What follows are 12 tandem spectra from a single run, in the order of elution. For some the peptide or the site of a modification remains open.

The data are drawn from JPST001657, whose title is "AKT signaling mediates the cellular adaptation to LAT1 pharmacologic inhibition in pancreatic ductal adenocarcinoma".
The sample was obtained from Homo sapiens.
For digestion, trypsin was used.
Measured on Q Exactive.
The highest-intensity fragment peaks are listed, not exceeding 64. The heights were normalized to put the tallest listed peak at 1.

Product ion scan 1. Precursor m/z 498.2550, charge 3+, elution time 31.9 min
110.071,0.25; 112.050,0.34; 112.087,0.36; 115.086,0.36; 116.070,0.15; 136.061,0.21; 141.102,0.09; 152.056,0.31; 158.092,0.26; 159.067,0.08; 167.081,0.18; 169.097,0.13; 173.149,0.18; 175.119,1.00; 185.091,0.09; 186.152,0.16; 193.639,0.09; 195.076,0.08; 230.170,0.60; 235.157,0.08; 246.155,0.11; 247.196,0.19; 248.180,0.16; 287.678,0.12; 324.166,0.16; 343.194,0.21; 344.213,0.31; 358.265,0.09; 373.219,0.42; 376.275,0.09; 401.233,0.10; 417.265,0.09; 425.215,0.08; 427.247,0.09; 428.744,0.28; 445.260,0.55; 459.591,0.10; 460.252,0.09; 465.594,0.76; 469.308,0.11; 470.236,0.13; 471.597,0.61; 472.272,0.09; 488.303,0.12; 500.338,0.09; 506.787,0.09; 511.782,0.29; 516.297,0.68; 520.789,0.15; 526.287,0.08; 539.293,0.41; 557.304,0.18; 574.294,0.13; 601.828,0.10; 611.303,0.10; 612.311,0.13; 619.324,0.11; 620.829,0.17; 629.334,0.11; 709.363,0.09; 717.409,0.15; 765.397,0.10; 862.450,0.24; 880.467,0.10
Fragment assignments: imm(R-NH3) at 112.087; y1-NH3 at 158.092; y1 at 175.119; whole tag at 230.170; b1 at 344.213; y3 at 373.219; a2 at 417.265; b2-H2O at 427.247; b6^2+ at 428.744; b2 at 445.260; p-H3PO4^3+ at 465.594; a3 at 488.303; b8-H3PO4^2+ at 511.782; b3 at 516.297; y10-H3PO4^2+ at 526.287; y5-H3PO4 at 539.293
Top hit: (+229.16)-NTAPSRPS(+79.97)PTR 80%; else (+229.16)-NTAPS(+79.97)RPSPTR 20%
Localization is not certain.

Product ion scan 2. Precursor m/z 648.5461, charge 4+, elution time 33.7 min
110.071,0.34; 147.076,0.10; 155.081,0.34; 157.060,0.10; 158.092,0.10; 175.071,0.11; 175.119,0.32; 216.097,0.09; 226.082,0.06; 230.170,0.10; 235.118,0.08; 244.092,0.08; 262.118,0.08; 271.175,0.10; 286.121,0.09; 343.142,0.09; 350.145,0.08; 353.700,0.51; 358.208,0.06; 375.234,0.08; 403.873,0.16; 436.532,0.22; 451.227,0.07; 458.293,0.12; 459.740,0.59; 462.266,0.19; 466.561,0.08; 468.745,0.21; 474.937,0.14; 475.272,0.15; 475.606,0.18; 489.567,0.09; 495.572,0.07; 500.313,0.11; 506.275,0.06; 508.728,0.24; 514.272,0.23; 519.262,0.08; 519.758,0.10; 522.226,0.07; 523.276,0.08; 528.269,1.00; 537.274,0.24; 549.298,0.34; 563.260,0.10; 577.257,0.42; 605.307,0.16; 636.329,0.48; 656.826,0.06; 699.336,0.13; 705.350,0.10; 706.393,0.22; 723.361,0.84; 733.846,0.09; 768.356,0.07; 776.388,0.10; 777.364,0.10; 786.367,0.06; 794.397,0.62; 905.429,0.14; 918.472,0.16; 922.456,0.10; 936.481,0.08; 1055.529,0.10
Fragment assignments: imm(H) at 110.071; internal SS-CO at 147.076; internal PG at 155.081; internal SS-H2O at 157.060; y1-NH3 at 158.092; internal SS at 175.071; y1 at 175.119; internal SQ at 216.097; whole tag at 230.170; internal HP at 235.118; y2-NH3 at 271.175; internal PGM at 286.121; internal PGMG at 343.142; internal PDH at 350.145; b4-H3PO4^2+ at 353.700; y3-NH3 at 358.208; y3 at 375.234; b9^3+ at 436.532; b6-H3PO4^2+ at 459.740; y4 at 462.266; b2 at 500.313; b6^2+ at 508.728; b7-H3PO4^2+ at 528.269; y5 at 549.298; b7^2+ at 577.257; b9-H3PO4^2+ at 605.307; y6 at 636.329; b11-H3PO4^2+ at 699.336; y7-H2O at 705.350; b4-H3PO4 at 706.393; y7 at 723.361; y8-H2O at 776.388; y8 at 794.397; y9-NH3 at 905.429; b6-H3PO4 at 918.472; y9 at 922.456; b7-H3PO4 at 1055.529
Top hit: (+229.16)-NRHS(+79.97)PDHPGMGSSQASSSSSLR 99%
Elemental formula: C97[13C]4H165N35[15N]O40PS
Monoisotopic mass: 2590.1547 Da
Precursor mass error: +0.2 ppm
Bonds covered: 12 of 21

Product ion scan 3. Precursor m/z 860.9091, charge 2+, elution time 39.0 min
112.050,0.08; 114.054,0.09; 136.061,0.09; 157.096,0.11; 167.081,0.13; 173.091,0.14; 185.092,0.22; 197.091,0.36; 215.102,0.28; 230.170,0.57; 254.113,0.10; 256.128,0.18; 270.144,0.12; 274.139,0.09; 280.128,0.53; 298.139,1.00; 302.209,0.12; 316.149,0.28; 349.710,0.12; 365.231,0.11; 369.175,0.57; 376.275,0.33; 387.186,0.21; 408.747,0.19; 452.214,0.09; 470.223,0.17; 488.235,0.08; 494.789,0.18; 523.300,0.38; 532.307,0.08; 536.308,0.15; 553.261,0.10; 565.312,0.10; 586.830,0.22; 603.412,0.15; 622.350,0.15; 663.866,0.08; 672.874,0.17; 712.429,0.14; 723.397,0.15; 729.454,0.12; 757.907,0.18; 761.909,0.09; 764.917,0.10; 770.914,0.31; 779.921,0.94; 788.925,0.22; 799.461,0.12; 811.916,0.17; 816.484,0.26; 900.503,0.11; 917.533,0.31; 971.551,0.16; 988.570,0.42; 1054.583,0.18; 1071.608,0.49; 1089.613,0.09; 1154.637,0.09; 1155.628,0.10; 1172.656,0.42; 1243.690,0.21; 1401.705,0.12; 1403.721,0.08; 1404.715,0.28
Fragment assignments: b1 at 114.054; b2-H2O at 197.091; b2 at 215.102; whole tag at 230.170; internal TTA-H2O at 256.128; internal TTA at 274.139; b3-H2O at 298.139; b3 at 316.149; b4-H2O at 369.175; y1 at 376.275; b4 at 387.186; b5-H2O at 470.223; b5 at 488.235; y8-H3PO4^2+ at 494.789; y3 at 603.412; y5-H3PO4 at 729.454; p-H3PO4^2+ at 811.916; y6-H3PO4 at 816.484; y7-H3PO4 at 917.533; y8-H3PO4 at 988.570
Top hit: (+42.01)-ATTATM(+15.99)ATSGS(+79.97)ARK(+229.16) 98%
Elemental formula: C63[13C]4H119N19[15N]O28PS
Monoisotopic mass: 1719.8066 Da
Precursor mass error: -1.7 ppm
Bonds covered: 7 of 13

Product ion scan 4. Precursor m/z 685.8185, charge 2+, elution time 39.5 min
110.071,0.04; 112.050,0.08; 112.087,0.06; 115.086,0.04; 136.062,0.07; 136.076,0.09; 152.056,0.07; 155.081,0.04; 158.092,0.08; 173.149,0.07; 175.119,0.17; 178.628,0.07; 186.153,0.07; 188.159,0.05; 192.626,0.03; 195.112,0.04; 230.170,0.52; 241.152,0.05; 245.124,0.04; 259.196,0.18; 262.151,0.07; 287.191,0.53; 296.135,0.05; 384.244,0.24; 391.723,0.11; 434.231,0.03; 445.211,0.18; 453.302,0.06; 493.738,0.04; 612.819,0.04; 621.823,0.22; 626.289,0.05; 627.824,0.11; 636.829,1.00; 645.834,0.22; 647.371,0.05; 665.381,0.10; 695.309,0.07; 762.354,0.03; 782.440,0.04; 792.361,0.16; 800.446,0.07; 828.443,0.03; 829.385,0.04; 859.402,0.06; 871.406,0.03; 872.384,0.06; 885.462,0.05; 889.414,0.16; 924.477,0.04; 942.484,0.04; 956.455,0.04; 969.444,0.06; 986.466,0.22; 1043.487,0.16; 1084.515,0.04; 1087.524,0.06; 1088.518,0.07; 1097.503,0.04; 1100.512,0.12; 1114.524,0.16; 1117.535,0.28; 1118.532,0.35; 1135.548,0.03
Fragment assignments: imm(R-NH3) at 112.087; imm(Y) at 136.076; y1-NH3 at 158.092; y1 at 175.119; internal PP at 195.112; whole tag at 230.170; y2-NH3 at 245.124; a1 at 259.196; y2 at 262.151; b1 at 287.191; b2 at 384.244; y5-H3PO4 at 445.211; a3 at 453.302; y10-H3PO4^2+ at 493.738; p-H3PO4^2+ at 636.829; b5-H2O at 647.371; b5 at 665.381; y7-H3PO4 at 695.309; y8-H3PO4 at 792.361; a6 at 800.446; b6 at 828.443; b7 at 885.462; y9-H3PO4 at 889.414; b8-H2O at 924.477; b8 at 942.484; y10-H3PO4 at 986.466
Top hit: (+229.16)-GPPPSYGGS(+79.97)SR 95%
Elemental formula: C53[13C]4H89N15[15N]O21P
Monoisotopic mass: 1369.6230 Da
Precursor mass error: -0.4 ppm
Bonds covered: 8 of 10

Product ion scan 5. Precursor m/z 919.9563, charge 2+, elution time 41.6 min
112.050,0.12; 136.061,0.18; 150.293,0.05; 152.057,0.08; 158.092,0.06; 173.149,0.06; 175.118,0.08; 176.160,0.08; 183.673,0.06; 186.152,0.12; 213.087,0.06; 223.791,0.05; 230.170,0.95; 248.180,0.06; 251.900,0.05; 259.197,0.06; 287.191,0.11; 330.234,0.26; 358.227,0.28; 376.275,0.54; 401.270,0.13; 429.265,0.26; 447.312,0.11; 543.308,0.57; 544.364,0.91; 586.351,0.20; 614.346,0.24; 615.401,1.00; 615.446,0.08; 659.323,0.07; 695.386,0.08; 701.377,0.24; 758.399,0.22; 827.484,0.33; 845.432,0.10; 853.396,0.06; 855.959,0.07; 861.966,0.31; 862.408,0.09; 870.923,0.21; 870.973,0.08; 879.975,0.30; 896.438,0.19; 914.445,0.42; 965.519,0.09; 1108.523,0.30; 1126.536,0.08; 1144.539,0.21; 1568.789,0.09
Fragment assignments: internal PD at 213.087; whole tag at 230.170; a1 at 259.197; b1 at 287.191; a2 at 330.234; b2 at 358.227; y1 at 376.275; a3 at 401.270; b3 at 429.265; y2 at 447.312; b4 at 543.308; y3 at 544.364; a5 at 586.351; b5 at 614.346; y4 at 615.401; b6 at 701.377; b7 at 758.399; y6 at 827.484; b8 at 845.432; p-H3PO4^2+ at 870.973; b9-H3PO4 at 914.445; b11-H3PO4 at 1126.536
Top hit: (+229.16)-GAANASGSS(+79.97)PDAPAK(+229.16) 98%
Elemental formula: C68[13C]8H126N19[15N]2O29P
Monoisotopic mass: 1837.8977 Da
Precursor mass error: +0.2 ppm
Bonds covered: 13 of 14

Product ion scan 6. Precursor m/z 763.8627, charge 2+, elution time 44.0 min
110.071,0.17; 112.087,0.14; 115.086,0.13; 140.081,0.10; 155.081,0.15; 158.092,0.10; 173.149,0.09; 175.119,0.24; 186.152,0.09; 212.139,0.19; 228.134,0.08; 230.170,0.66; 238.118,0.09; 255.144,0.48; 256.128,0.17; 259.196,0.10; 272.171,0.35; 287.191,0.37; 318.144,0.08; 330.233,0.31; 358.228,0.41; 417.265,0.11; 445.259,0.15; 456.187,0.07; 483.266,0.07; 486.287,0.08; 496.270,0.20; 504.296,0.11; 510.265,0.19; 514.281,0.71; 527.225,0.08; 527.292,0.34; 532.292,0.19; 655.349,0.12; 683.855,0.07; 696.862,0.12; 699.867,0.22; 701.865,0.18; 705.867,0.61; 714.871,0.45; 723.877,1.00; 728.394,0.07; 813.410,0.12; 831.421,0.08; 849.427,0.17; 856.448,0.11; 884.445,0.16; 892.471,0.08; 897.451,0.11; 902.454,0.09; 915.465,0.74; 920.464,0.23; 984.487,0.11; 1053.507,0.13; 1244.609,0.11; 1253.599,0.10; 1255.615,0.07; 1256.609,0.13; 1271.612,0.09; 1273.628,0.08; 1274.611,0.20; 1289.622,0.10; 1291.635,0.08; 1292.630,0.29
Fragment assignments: imm(R-NH3) at 112.087; internal PG at 155.081; y1-NH3 at 158.092; y1 at 175.119; whole tag at 230.170; internal PGT-H2O at 238.118; y2-NH3 at 255.144; internal PGT at 256.128; a1 at 259.196; y2 at 272.171; b1 at 287.191; internal PYG at 318.144; a2 at 330.233; b2 at 358.228; a3 at 417.265; b3 at 445.259; y5-NH3 at 510.265; b4-H3PO4 at 514.281; y5 at 527.292; y7 at 655.349; p-H3PO4^2+ at 714.871; b7-H3PO4 at 831.421; y9-H2O at 897.451; b8-H3PO4 at 902.454; y9 at 915.465; y10-H3PO4 at 984.487
Top hit: (+229.16)-GASS(+79.97)PYGAPGTPR 99%
Elemental formula: C60[13C]4H101N17[15N]O23P
Monoisotopic mass: 1525.7129 Da
Precursor mass error: -1.4 ppm
Bonds covered: 8 of 12

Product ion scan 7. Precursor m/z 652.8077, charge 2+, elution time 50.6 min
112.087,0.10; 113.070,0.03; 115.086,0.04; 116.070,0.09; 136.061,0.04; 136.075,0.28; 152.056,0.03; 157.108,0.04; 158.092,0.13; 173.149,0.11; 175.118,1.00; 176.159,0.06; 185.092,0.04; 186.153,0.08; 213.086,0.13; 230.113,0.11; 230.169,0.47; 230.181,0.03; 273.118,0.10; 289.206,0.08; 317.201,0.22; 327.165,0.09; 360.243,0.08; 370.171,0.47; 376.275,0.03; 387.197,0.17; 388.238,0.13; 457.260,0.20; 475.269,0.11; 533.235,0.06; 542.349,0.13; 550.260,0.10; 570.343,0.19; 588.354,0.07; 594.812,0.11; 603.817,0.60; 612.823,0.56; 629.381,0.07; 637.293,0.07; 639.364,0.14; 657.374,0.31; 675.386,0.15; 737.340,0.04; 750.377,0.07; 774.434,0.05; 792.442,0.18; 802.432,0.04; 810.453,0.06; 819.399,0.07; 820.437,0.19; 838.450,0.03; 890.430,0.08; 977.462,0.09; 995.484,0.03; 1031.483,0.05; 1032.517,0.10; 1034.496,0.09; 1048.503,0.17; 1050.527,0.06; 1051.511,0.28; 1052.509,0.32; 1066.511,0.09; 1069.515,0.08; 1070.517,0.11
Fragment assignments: imm(R-NH3) at 112.087; imm(Y) at 136.075; y1-H2O at 157.108; y1-NH3 at 158.092; y1 at 175.118; internal PD-CO at 185.092; internal PD at 213.086; whole tag at 230.169; y2-NH3 at 273.118; a1 at 289.206; b1 at 317.201; a2 at 360.243; y3-NH3 at 370.171; y3 at 387.197; b2 at 388.238; b3-H3PO4 at 457.260; y4-NH3 at 533.235; y4 at 550.260; b4-H3PO4 at 570.343; p-H3PO4^2+ at 603.817; y5 at 637.293; b5-H3PO4 at 657.374; b5-H2O at 737.340; y6 at 750.377; y7-H3PO4 at 819.399; b6-H3PO4 at 820.437; y8-H3PO4 at 890.430; b8-H3PO4 at 1032.517
Top hit: (+229.16)-SAS(+79.97)LSYPDR 95%
Elemental formula: C50[13C]4H87N13[15N]O21P
Monoisotopic mass: 1303.6012 Da
Precursor mass error: -0.3 ppm
Bonds covered: 7 of 8

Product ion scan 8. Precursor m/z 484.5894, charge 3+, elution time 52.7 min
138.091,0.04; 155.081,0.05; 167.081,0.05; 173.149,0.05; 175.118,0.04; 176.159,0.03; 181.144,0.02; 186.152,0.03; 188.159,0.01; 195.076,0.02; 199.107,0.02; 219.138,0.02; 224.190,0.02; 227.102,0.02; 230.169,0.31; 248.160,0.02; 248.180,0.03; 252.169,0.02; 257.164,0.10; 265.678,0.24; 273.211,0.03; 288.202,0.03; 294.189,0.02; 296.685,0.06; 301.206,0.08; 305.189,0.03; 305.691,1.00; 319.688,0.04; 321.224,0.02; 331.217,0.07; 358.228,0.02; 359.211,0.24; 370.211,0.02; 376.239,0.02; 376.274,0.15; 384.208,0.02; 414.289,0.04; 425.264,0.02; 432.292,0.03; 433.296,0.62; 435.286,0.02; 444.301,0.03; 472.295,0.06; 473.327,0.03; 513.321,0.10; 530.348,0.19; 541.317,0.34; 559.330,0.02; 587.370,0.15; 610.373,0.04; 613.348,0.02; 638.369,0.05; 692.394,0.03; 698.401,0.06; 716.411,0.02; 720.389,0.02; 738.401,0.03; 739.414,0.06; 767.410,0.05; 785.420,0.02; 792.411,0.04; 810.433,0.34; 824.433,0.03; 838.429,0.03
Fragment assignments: internal GP at 155.081; internal PE-CO at 199.107; internal PE at 227.102; whole tag at 230.169; y3-NH3^2+ at 257.164; y3^2+ at 265.678; y4^2+ at 294.189; a1 at 331.217; b1 at 359.211; y1 at 376.274; y2 at 433.296; a2 at 444.301; b2 at 472.295; y3-NH3 at 513.321; y3 at 530.348; b3-H3PO4 at 541.317; y4 at 587.370; b4-H3PO4 at 638.369; y5-H2O at 698.401; y5 at 716.411; b5-H3PO4 at 767.410; b6-H3PO4 at 824.433
Top hit: (+229.16)-ELS(+79.97)PEGPGK(+229.16) 99%
Elemental formula: C55[13C]8H105N12[15N]2O22P
Monoisotopic mass: 1450.7475 Da
Precursor mass error: -0.7 ppm
Bonds covered: 7 of 8

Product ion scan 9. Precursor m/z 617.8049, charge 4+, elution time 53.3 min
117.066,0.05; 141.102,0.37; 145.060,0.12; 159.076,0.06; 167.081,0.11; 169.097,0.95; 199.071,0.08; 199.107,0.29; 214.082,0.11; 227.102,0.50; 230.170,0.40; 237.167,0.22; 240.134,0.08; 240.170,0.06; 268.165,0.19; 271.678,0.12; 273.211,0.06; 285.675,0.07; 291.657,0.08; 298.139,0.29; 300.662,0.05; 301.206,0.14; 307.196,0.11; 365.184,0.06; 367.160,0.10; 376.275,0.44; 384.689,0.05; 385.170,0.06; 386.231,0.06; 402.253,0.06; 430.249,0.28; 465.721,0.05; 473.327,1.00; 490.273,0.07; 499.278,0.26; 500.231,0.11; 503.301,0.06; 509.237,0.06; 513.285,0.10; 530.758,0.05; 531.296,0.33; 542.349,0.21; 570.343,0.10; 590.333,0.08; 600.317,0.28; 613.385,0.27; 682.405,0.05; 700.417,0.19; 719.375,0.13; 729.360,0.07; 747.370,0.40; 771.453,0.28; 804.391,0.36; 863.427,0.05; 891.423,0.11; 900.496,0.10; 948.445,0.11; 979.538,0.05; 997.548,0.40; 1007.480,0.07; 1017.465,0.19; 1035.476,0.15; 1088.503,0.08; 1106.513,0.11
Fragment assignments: internal GS-CO at 117.066; internal AP-CO at 141.102; internal GS at 145.060; internal SA at 159.076; internal AP at 169.097; internal PE-CO at 199.107; internal PE at 227.102; whole tag at 230.170; y2^2+ at 237.167; internal APA at 240.134; internal PAV at 268.165; y3-H3PO4^2+ at 271.678; a1 at 273.211; internal PEA at 298.139; b1 at 301.206; y4-H3PO4^2+ at 307.196; y1 at 376.275; internal PEAS at 385.170; y6-H3PO4^2+ at 386.231; a2 at 402.253; b2 at 430.249; y2 at 473.327; y8-H3PO4^2+ at 499.278; a3 at 503.301; b3-H2O at 513.285; b3 at 531.296; y3-H3PO4 at 542.349; b4-H2O at 600.317; y4-H3PO4 at 613.385; y5-H3PO4 at 700.417; a5 at 719.375; b5-H2O at 729.360; b5 at 747.370; y6-H3PO4 at 771.453; b6 at 804.391; a7 at 863.427; b7 at 891.423; y7-H3PO4 at 900.496; b8 at 948.445; y8-H3PO4 at 997.548; a9 at 1007.480; b9-H2O at 1017.465; b9 at 1035.476; b10-H2O at 1088.503; b10 at 1106.513
Top hit: (+229.16)-AETSEGSGSAPAVPEASAS(+79.97)PK(+229.16) 99%
Elemental formula: C95[13C]8H169N24[15N]2O41P
Monoisotopic mass: 2467.1885 Da
Precursor mass error: +0.8 ppm
Bonds covered: 11 of 20

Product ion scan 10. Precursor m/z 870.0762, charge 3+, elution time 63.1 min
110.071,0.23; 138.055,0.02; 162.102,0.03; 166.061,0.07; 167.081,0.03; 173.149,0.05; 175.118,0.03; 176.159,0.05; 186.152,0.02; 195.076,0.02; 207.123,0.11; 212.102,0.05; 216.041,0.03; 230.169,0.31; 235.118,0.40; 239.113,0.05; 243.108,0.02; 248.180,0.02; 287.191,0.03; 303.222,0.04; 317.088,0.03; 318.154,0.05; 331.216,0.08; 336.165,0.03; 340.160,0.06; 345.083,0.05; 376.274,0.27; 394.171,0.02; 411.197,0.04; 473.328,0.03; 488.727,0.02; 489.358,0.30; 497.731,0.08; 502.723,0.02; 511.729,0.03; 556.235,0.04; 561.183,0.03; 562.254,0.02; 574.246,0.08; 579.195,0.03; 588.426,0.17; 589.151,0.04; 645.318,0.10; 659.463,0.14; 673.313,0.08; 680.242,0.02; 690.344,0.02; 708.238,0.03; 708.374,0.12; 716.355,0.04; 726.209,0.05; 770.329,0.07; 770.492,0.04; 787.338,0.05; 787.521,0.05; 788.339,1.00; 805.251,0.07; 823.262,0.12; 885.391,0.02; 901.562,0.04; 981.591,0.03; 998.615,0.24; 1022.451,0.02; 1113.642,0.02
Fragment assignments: imm(H) at 110.071; internal PH-CO at 207.123; internal PN at 212.102; imm(Y(ph)) at 216.041; whole tag at 230.169; internal PH at 235.118; internal HT at 239.113; internal NQ at 243.108; a1 at 303.222; internal TY(+79.97)-CO at 317.088; internal PHT-H2O at 318.154; b1 at 331.216; internal PHT at 336.165; internal PNQ at 340.160; internal TY(+79.97) at 345.083; y1 at 376.274; internal PNQA at 411.197; y2 at 489.358; b6-H2O^2+ at 502.723; b6^2+ at 511.729; b2-H2O at 556.235; b7^2+ at 562.254; b2 at 574.246; internal PHTY(+79.97) at 579.195; y3 at 588.426; internal TY(+79.97)ED at 589.151; a3 at 645.318; y4 at 659.463; b3 at 673.313; internal PHTY(+79.97)E at 708.238; b4-H2O at 770.329; y5-NH3 at 770.492; y5 at 787.521; b4 at 788.339; internal PHTY(+79.97)ED at 823.262; b5 at 885.391; y6 at 901.562; y7-NH3 at 981.591; y7 at 998.615; b6 at 1022.451; y8 at 1113.642
Top hit: (+229.16)-TY(+79.97)VDPHTY(+79.97)EDPNQAVLK(+229.16) 90%; else (+229.16)-TY(+79.97)VDPHT(+79.97)YEDPNQAVLK(+229.16) 10%
Localization is not certain.
Elemental formula: C105[13C]8H174N24[15N]2O40P2
Monoisotopic mass: 2607.2065 Da
Precursor mass error: +0.1 ppm
Bonds covered: 15 of 16

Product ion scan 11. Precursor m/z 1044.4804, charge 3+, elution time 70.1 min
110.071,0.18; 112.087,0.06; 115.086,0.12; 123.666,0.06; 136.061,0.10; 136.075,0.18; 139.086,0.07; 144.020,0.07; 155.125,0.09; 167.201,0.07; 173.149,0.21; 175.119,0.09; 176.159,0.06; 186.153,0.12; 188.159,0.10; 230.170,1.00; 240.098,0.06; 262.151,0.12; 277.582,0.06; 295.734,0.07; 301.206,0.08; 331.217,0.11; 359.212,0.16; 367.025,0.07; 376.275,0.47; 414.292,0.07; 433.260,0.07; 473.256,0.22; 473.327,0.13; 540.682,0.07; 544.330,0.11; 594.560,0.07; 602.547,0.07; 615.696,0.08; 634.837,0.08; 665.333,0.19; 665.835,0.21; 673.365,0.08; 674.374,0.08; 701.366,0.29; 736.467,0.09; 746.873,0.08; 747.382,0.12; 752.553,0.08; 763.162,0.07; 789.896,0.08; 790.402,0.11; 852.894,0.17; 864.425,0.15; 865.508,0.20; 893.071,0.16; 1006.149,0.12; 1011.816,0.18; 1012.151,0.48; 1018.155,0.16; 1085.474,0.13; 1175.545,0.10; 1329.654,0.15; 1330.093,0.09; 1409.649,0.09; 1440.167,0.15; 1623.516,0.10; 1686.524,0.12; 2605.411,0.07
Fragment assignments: imm(R-NH3) at 112.087; imm(Y) at 136.075; whole tag at 230.170; a1 at 331.217; b1 at 359.212; y1 at 376.275; y5^2+ at 433.260; b2 at 473.256; a3 at 544.330; y9^2+ at 665.333; y9^2+ 13C at 665.835; b4 at 701.366; y4 at 736.467; b12-H3PO4^2+ at 852.894; b5 at 864.425; y5 at 865.508; p-H3PO4^3+ at 1011.816; p-H3PO4^3+ 13C at 1012.151; y9 at 1329.654; y19^2+ at 1330.093
Top hit: (+229.16)-ENVEYIEREES(+79.97)DGEYDEFGRK(+229.16) 90%
Elemental formula: C126[13C]8H202N31[15N]2O51P
Monoisotopic mass: 3130.4174 Da
Precursor mass error: +0.6 ppm
Bonds covered: 8 of 20

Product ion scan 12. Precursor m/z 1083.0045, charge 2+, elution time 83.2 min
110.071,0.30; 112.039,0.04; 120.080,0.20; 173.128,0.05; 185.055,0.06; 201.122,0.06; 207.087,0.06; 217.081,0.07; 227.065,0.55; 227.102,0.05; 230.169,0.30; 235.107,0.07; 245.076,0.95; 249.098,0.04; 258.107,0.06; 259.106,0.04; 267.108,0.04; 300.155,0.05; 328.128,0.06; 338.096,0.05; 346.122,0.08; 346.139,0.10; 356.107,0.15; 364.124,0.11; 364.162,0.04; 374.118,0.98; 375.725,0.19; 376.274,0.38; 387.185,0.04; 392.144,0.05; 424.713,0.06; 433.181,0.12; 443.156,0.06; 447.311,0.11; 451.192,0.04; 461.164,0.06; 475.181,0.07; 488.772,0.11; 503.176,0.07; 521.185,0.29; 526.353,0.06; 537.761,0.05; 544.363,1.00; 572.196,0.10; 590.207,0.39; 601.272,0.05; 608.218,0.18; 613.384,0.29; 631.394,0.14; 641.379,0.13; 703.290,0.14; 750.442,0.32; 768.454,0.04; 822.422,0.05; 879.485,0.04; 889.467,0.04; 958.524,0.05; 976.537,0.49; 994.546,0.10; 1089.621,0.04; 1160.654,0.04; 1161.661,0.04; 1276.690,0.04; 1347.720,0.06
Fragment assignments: imm(H) at 110.071; imm(F) at 120.080; internal SL-CO at 173.128; internal SL at 201.122; a2 at 217.081; b2-H2O at 227.065; internal PE at 227.102; whole tag at 230.169; internal FS at 235.107; b2 at 245.076; internal EH-H2O at 249.098; internal ADA at 258.107; internal EH at 267.108; internal LAD at 300.155; a3 at 346.122; b3-H2O at 356.107; internal PEH at 364.162; b3 at 374.118; y1 at 376.274; internal SLAD at 387.185; internal DEF at 392.144; y2 at 447.311; b4-H2O at 503.176; b4 at 521.185; y3-H2O at 526.353; y3 at 544.363; b5-H2O at 590.207; b5 at 608.218; y4-H3PO4 at 613.384; b6-H2O at 703.290; y5-H3PO4 at 750.442; y6-H3PO4 at 879.485; y7-H3PO4 at 976.537; y8-H3PO4 at 1089.621; y9-H3PO4 at 1160.654; y9-H3PO4 13C at 1161.661
Top hit: (+42.01)-SDEFSLADALPEHS(+79.97)PAK(+229.16) 99%
Elemental formula: C89[13C]4H143N21[15N]O35P
Monoisotopic mass: 2163.9928 Da
Precursor mass error: +0.7 ppm
Bonds covered: 7 of 16